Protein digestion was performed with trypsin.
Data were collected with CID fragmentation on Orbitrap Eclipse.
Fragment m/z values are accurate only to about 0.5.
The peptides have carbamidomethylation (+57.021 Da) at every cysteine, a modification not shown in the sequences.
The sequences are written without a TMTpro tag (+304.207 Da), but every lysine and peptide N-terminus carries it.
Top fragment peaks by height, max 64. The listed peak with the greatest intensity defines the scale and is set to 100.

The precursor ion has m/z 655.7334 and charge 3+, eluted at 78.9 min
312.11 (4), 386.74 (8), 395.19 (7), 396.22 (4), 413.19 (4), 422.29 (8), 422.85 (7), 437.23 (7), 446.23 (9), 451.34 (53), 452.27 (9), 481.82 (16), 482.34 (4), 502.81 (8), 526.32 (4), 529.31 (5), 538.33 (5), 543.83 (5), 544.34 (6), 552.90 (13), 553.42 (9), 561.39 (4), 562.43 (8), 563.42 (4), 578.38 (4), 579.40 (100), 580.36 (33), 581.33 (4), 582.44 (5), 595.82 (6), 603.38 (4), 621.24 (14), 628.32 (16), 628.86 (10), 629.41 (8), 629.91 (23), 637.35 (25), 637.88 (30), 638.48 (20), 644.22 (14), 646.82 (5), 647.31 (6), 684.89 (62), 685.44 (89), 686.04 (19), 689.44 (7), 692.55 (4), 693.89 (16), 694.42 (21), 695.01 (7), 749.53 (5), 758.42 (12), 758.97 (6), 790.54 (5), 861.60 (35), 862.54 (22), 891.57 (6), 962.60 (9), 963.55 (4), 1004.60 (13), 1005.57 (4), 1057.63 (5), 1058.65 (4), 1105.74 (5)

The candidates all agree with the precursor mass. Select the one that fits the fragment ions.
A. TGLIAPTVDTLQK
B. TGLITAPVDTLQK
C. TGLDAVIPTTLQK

Answer B: TGLITAPVDTLQK.

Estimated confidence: firm
Fragment assignments: b6-H2O 2+ (422.29), y1 (451.34), y1 13C (452.27), b8 2+ (529.31), y7 2+ (552.90), y2-H2O (561.39), y2-NH3 (562.43), y2-NH3 13C (563.42), y2 (579.40), y2 13C (580.36), b10-H2O 2+ (628.32), y9-H2O 2+ (629.91), b10 2+ (637.35), b11-H2O 2+ (684.89), b4 (689.44), y3 (692.55), b11 2+ (693.89), b12 2+ (758.42), b5 (790.54), b6 (861.60), b6 13C (862.54), y5-NH3 (891.57), b8 (1057.63), b8 13C (1058.65)